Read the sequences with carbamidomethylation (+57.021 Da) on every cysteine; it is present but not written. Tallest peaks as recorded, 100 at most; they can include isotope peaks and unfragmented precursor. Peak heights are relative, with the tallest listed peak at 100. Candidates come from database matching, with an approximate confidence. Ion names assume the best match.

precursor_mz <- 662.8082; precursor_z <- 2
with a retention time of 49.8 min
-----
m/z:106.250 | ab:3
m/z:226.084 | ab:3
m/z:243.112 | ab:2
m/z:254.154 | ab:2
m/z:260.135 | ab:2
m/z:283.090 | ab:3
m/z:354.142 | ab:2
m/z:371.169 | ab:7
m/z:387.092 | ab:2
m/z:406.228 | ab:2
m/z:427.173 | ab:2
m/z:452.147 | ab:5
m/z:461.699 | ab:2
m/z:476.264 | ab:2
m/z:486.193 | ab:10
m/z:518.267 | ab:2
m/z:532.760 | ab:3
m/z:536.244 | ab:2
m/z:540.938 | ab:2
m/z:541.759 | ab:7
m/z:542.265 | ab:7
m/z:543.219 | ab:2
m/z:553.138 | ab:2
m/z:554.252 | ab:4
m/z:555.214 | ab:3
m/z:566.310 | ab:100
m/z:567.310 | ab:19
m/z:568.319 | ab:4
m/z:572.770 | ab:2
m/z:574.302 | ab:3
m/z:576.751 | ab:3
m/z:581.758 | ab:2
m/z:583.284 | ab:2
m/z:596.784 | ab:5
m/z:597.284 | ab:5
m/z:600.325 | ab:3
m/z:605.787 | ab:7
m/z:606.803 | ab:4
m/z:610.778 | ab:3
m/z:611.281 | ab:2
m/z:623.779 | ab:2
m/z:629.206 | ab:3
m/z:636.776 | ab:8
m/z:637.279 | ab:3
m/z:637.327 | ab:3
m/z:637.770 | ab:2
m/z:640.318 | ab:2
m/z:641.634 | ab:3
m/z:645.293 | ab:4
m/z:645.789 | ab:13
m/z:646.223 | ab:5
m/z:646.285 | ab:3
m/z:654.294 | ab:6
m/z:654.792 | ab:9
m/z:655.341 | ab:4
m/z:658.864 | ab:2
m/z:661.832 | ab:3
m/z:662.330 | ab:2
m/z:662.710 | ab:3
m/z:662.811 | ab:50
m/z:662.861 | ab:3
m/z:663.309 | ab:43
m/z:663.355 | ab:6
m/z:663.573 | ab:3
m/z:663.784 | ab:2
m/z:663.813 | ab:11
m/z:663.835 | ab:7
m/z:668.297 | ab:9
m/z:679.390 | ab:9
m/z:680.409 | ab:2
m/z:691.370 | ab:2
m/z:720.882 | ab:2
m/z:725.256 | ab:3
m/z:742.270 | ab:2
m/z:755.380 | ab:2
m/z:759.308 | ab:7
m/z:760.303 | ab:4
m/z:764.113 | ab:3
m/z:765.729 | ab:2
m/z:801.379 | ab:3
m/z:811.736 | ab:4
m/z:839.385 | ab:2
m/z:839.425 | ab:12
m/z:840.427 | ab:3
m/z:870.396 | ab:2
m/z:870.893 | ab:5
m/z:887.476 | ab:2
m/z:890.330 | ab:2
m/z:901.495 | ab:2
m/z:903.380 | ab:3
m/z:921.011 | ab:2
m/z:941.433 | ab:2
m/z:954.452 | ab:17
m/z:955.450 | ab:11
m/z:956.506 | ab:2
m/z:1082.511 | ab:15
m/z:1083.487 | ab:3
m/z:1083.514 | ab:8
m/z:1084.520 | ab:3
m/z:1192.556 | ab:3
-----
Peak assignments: 566.31 -> y4, 679.39 -> y5 +I, 839.43 -> y6 +C, 954.45 -> y7 +D, 1082.51 -> y8 +Q, 541.76 -> y8^2+, 605.79 -> y9^2+ +Q, 243.11 -> b2 +NQ, 371.17 -> b3 +Q, 486.19 -> b4 +D, 646.22 -> b5 +C, 759.31 -> b6 +I, 532.76 -> y8-H2O^2+, 1192.56 -> y9-H2O, 596.78 -> y9-H2O^2+, 597.28 -> y9-NH3^2+, 226.08 -> b2-NH3, 354.14 -> b3-NH3, 629.21 -> b5-NH3, 742.27 -> b6-NH3, 654.29 -> precursor-NH3^2+, 662.81 -> precursor^2+, 542.27 -> y8^2+ iso1, 567.31 -> y4 iso1, 654.79 -> precursor-NH3^2+ iso1, 663.31 -> precursor^2+ iso1, 840.43 -> y6 iso1, 955.45 -> y7 iso1, 1083.51 -> y8 iso1, 1084.52 -> y8 iso2
Best hit: NQQDCIPFFR
Assignment confidence: confident
Molecular formula: C58H85N17O17S
Precursor mass error: -0.9 ppm
Explained intensity: 63%
Backbone bonds with an ion: 6 of 9
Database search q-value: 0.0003
Protein: Myeloperoxidase (MPO, A6QPT4)
Organism: Bos taurus
Precursor neutral mass: 1323.602 Da
Order not fixed by the main ion series: P7-R10

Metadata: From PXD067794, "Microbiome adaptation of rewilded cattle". Organism(s): Bos taurus. Microbial cells washed off faeces with tert-butanol/Tween buffer, bead-beaten in SDS lysis buffer, cleaned by SDS-PAGE, in-gel trypsin digestion; nano-LC-MS/MS on a timsTOF Pro. Recorded for this sample: material: feces; setting: rewilded free-ranging herd, forest and coastal foraging; extract: microbial cell protein, in-gel tryptic digest. Protease for the digest: trypsin. Mass spectrometer: timsTOF Pro.